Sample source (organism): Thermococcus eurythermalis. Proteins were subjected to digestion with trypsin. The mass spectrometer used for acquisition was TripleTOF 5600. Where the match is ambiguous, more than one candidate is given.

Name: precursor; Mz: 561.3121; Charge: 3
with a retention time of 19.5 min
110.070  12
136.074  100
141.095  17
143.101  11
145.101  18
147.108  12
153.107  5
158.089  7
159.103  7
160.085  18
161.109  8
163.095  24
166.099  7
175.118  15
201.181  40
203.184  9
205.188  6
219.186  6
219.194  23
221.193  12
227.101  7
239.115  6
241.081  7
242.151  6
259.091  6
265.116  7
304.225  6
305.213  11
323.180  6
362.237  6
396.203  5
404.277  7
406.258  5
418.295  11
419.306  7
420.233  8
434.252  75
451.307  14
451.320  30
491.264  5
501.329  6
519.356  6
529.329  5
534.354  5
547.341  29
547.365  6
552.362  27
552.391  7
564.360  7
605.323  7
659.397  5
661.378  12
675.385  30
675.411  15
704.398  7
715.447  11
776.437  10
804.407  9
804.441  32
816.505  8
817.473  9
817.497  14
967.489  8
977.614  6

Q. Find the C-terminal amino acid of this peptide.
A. Lysine, symbol K.

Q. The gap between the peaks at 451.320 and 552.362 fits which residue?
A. The gap is 101.042, which matches threonine (T), residue mass 101.048.

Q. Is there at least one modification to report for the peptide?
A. Yes, modified as follows: an iTRAQ 8-plex tag on the N-terminus and an iTRAQ 8-plex tag on K8.

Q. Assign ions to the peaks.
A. y1 (451.320) | y2 (552.362) | b1 (434.252) | b2 (547.341) | b3 (675.411) | b4 (804.441) | b5 (967.489) | y2-H2O (534.354) | b2-H2O (529.329) | a1 (406.258) | imm. Y (136.074) | whole tag (305.213)

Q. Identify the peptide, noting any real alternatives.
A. [iTRAQ8plex]-EIQEYYTK[iTRAQ8plex]
Estimated probability: 99%
Other candidates: none in contention

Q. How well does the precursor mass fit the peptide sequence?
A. By calculation the m/z is 561.3134, which means an error of -2.3 ppm.